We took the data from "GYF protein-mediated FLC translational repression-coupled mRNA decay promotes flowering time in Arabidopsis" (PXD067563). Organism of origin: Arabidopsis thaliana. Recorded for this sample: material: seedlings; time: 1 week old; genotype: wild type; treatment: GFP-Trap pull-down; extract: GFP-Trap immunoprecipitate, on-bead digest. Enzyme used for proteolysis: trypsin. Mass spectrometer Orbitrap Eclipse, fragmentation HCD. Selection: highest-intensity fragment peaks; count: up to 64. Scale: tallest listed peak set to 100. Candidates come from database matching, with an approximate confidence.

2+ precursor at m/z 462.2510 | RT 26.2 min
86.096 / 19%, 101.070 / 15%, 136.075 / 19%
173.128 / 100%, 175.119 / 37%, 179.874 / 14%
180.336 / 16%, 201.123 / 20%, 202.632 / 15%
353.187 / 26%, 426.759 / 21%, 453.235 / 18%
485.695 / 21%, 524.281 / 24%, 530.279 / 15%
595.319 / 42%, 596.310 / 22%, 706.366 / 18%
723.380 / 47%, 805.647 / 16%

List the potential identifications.
- SIQAYVSR [98%]

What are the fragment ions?
175.119 -> y1 | 524.281 -> y4 | 595.319 -> y5 | 723.380 -> y6 | 201.123 -> b2 | 353.187 -> y6-H2O++ | 173.128 -> a2 | 86.096 -> immonium L/I | 101.070 -> immonium Q | 136.075 -> immonium Y

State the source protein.
L-cysteine desulfhydrase (LCD, Q9M1R1), residues 150 to 157.

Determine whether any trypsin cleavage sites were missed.
None.

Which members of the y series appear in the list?
y1, y4, y5 and y6.

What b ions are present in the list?
b2.